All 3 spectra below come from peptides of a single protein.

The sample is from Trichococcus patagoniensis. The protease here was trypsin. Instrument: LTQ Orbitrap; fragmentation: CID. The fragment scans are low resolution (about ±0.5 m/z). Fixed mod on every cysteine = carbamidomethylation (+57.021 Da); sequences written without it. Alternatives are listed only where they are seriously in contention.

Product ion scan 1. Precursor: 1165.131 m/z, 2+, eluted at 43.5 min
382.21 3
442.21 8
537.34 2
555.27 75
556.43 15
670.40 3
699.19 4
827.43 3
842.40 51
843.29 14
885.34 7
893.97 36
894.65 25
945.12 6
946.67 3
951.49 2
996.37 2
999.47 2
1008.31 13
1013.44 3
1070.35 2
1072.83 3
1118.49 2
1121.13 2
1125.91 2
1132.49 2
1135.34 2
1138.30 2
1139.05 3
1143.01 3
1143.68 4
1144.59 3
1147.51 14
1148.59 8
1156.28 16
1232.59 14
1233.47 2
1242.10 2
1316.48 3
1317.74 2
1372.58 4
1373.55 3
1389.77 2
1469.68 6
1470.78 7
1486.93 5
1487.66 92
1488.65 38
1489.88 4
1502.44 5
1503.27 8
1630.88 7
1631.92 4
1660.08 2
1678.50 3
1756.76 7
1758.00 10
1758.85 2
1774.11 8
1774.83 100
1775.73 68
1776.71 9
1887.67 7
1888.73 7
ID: ANEIDRKWFVIDATDIPLGR [0.99]
Fragment annotation:
382.21 3 none
442.21 8 y4
537.34 2 y5-H2O
555.27 75 y5
556.43 15 y5 iso1
670.40 3 y6
699.19 4 b6
827.43 3 b7
842.40 51 y8
843.29 14 y8 iso1
885.34 7 none
893.97 36 y15 2+
894.65 25 none
945.12 6 none
946.67 3 none
951.49 2 y16 2+
996.37 2 b8-NH3
999.47 2 none
1008.31 13 y17 2+
1013.44 3 b8
1070.35 2 none
1072.83 3 none
1118.49 2 none
1121.13 2 none
1125.91 2 none
1132.49 2 a9
1135.34 2 none
1138.30 2 none
1139.05 3 none
1143.01 3 none
1143.68 4 none
1144.59 3 none
1147.51 14 none
1148.59 8 none
1156.28 16 precursor-H2O 2+
1232.59 14 none
1233.47 2 none
1242.10 2 none
1316.48 3 none
1317.74 2 none
1372.58 4 b11
1373.55 3 b11 iso1
1389.77 2 none
1469.68 6 b12-H2O
1470.78 7 b12-NH3
1486.93 5 none
1487.66 92 b12
1488.65 38 b12 iso1
1489.88 4 none
1502.44 5 none
1503.27 8 none
1630.88 7 y14
1631.92 4 y14 iso1
1660.08 2 none
1678.50 3 none
1756.76 7 b15-H2O
1758.00 10 none
1758.85 2 none
1774.11 8 none
1774.83 100 b15
1775.73 68 b15 iso1
1776.71 9 none
1887.67 7 none
1888.73 7 none

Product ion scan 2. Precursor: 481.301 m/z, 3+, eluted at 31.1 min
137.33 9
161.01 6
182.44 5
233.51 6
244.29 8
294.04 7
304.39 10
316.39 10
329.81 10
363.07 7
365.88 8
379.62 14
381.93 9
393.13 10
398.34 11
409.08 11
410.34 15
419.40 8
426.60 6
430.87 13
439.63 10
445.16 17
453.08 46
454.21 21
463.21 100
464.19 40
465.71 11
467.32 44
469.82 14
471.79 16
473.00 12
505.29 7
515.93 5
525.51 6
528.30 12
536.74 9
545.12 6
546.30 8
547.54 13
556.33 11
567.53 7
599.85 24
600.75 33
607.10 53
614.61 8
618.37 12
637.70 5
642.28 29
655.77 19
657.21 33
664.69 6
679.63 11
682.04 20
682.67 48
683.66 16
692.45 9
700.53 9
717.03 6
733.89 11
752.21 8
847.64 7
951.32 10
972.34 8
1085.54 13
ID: KLVELSVKGMLPK [0.90]
Fragment annotation:
137.33 9 none
161.01 6 none
182.44 5 none
233.51 6 none
244.29 8 y2
294.04 7 none
304.39 10 none
316.39 10 none
329.81 10 none
363.07 7 none
365.88 8 none
379.62 14 none
381.93 9 none
393.13 10 none
398.34 11 none
409.08 11 none
410.34 15 none
419.40 8 none
426.60 6 none
430.87 13 none
439.63 10 none
445.16 17 none
453.08 46 none
454.21 21 none
463.21 100 none
464.19 40 none
465.71 11 none
467.32 44 none
469.82 14 none
471.79 16 none
473.00 12 none
505.29 7 none
515.93 5 none
525.51 6 none
528.30 12 y5-NH3
536.74 9 none
545.12 6 y5
546.30 8 none
547.54 13 none
556.33 11 none
567.53 7 none
599.85 24 b11 2+
600.75 33 y11 2+
607.10 53 none
614.61 8 none
618.37 12 none
637.70 5 none
642.28 29 none
655.77 19 none
657.21 33 y12 2+
664.69 6 none
679.63 11 none
682.04 20 none
682.67 48 none
683.66 16 none
692.45 9 none
700.53 9 none
717.03 6 none
733.89 11 none
752.21 8 none
847.64 7 none
951.32 10 none
972.34 8 none
1085.54 13 b10

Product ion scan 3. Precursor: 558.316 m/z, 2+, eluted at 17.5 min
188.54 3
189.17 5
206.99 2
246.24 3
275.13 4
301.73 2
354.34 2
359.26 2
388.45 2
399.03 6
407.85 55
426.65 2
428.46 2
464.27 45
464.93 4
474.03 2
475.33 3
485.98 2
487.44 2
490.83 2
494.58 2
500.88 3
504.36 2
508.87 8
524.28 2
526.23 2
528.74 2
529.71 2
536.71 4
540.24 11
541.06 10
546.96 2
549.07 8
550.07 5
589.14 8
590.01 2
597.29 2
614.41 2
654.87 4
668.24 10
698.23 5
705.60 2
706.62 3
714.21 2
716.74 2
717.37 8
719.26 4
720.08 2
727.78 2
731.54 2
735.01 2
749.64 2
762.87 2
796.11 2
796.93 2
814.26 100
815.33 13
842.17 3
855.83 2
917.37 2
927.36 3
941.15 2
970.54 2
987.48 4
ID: GMLPKNSLGAK [0.99]
Fragment annotation:
188.54 3 none
189.17 5 none
206.99 2 none
246.24 3 none
275.13 4 y3
301.73 2 none
354.34 2 none
359.26 2 y7 2+
388.45 2 none
399.03 6 b4
407.85 55 y8 2+
426.65 2 none
428.46 2 none
464.27 45 y9 2+
464.93 4 none
474.03 2 none
475.33 3 y5
485.98 2 none
487.44 2 none
490.83 2 none
494.58 2 none
500.88 3 none
504.36 2 none
508.87 8 none
524.28 2 none
526.23 2 none
528.74 2 none
529.71 2 y10 2+
536.71 4 none
540.24 11 none
541.06 10 none
546.96 2 none
549.07 8 none
550.07 5 none
589.14 8 y6
590.01 2 y6 iso1
597.29 2 none
614.41 2 none
654.87 4 none
668.24 10 none
698.23 5 none
705.60 2 none
706.62 3 none
714.21 2 none
716.74 2 none
717.37 8 y7
719.26 4 none
720.08 2 none
727.78 2 none
731.54 2 none
735.01 2 none
749.64 2 none
762.87 2 none
796.11 2 none
796.93 2 none
814.26 100 y8
815.33 13 y8 iso1
842.17 3 none
855.83 2 none
917.37 2 none
927.36 3 y9
941.15 2 none
970.54 2 none
987.48 4 none

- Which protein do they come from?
  Large ribosomal subunit protein uL13 (rplM, A0A2T5IHD5).

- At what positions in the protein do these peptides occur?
  ANEIDRKWFVIDATDIPLGR (9-28), KLVELSVKGMLPK (100-112), GMLPKNSLGAK (108-118).

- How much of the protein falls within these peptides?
  In residues: 39 of 147, or 27%.